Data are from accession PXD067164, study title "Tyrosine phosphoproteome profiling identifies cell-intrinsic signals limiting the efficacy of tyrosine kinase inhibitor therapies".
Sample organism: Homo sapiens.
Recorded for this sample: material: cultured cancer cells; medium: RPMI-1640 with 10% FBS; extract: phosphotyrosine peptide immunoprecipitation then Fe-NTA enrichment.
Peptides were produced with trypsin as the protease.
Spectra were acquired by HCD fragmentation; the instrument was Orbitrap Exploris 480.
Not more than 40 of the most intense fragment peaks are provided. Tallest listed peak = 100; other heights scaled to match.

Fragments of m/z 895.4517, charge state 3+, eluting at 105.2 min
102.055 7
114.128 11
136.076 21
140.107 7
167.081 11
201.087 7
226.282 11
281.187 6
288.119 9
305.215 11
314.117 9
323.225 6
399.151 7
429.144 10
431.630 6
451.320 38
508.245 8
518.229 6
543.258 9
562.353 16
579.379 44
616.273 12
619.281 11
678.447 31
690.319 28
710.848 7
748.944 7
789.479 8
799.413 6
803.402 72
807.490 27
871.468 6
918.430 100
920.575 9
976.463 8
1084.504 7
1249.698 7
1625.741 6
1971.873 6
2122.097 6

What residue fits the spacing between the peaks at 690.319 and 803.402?
The residue mass of leucine or isoleucine (L/I) is 113.084, which matches the gap of 113.083.

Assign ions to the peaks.
451.320 y1, 579.379 y2, 678.447 y3, 807.490 y4, 920.575 y5, 1249.698 y8, 619.281 b2, 690.319 b3, 803.402 b4, 918.430 b5, 562.353 y2-NH3, 789.479 y4-H2O, 1084.504 b7-H2O, 201.087 internal AE, 288.119 internal SAE, 518.229 internal PSM(ox)VS, 102.055 imm. E, 136.076 imm. Y, 305.215 cleaved tag

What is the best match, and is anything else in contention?
- (tmtpro)-Y(ph)AAIDPSM(ox)VSAEELEVQK(tmtpro) (99%)